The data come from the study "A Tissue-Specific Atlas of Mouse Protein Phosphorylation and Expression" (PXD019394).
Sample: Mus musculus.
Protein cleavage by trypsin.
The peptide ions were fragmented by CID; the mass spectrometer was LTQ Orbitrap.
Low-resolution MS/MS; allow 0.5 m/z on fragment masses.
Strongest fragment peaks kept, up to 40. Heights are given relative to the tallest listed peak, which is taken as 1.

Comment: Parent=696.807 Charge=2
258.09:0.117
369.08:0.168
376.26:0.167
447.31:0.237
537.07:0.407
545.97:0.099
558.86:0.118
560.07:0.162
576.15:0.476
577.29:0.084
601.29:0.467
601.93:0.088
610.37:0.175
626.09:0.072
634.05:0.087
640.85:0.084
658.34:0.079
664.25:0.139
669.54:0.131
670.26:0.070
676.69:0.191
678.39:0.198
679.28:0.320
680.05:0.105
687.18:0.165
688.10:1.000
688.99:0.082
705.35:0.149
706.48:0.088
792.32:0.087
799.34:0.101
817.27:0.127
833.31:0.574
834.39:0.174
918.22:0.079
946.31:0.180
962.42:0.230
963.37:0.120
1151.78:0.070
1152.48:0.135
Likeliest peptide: [Acetyl]-MEQEKEEANSR
Estimated confidence: confident, 99%
Monoisotopic mass: 1391.5987 Da | Backbone bonds with an ion: 8 of 10 | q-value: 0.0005 | Protein match: RNA exonuclease 5 (Rexo5, A0A1Z1GHX5) | Neutral mass: 1391.599 Da | Residues the ladder does not order: N9-R11
Matched peaks:
| m/z | ion |
|---|---|
| 376.26 | y3 |
| 447.31 | y4 |
| 576.15 | y5 |
| 705.35 | y6 |
| 833.31 | y7 |
| 962.42 | y8 |
| 545.97 | y9^2 |
| 610.37 | y10^2 |
| 560.07 | b4 |
| 817.27 | b6 |
| 946.31 | b7 |
| 670.26 | b5-H2O |
| 799.34 | b6-H2O |
| 918.22 | a7 |
| 577.29 | y5 M+1 |
| 706.48 | y6 M+1 |
| 834.39 | y7 M+1 |
| 963.37 | y8 M+1 |